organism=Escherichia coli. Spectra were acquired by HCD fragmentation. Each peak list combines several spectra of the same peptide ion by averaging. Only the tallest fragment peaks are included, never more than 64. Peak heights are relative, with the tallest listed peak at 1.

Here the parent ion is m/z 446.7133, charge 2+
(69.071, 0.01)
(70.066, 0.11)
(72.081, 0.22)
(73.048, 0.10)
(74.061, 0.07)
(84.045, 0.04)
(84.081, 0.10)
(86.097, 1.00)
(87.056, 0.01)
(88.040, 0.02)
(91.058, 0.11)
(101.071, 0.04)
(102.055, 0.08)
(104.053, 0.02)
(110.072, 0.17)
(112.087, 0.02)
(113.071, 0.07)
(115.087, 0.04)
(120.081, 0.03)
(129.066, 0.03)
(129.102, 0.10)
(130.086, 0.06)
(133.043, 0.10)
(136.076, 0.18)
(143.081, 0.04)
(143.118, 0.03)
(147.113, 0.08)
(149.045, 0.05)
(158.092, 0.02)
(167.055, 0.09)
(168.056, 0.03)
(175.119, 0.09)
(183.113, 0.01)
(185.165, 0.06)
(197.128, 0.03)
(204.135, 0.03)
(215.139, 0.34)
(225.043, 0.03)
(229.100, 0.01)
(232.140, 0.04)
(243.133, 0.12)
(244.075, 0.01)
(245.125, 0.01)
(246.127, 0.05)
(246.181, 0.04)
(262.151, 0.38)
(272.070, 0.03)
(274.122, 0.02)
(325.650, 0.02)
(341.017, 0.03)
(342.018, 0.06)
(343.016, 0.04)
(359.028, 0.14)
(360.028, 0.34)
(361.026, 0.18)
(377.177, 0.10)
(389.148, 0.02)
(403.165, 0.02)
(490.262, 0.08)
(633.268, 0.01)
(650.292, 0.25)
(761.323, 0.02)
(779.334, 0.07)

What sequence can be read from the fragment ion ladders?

The 2+ precursor at m/z 446.7133 corresponds to a neutral mass of 891.412 Da.

Reading the y ions from the C-terminus, with water plus a proton (19.018) as the start:
y1 175.119: +156.101 = R
y2 262.151: +87.032 = S
y3 377.177: +115.026 = D
y4 490.262: +113.085 = L/I
y 650.292: +160.030 = a gap that fits C + G (order open)
y 779.334: +129.042 = E
What remains between the final y ion and the whole peptide (MH+)? 113.09 = L/I

We read the b series from the N-terminus, starting from a proton (1.007):
b2 243.133: +242.126 = a gap that fits E + L/I, or K + N (order open)
b 403.165: +160.032 = a gap that fits C + G (order open)

These singly charged ions give only part of the sequence: LE[160.032]LDSR. Read L as L or I.

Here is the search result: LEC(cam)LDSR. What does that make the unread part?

C(cam) weighs 160.031, for the gap of 160.032.
The whole peptide comes to 891.412 Da, against 891.412 measured.

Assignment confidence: 99%
Fragment matches:
84.045  imm. E-H2O
86.097  imm. L/I
88.040  imm. D
102.055  imm. E
112.087  imm. R-NH3
133.043  imm. C(cam)
158.092  y1-NH3
175.119  y1
215.139  a2
243.133  b2
245.125  y2-NH3
246.127  int C(cam)L-CO
262.151  y2
274.122  int C(cam)L
325.650  y5^2+
377.177  y3
389.148  int C(cam)LD
403.165  b3
490.262  y4
633.268  y5-NH3
650.292  y5
761.323  y6-H2O
779.334  y6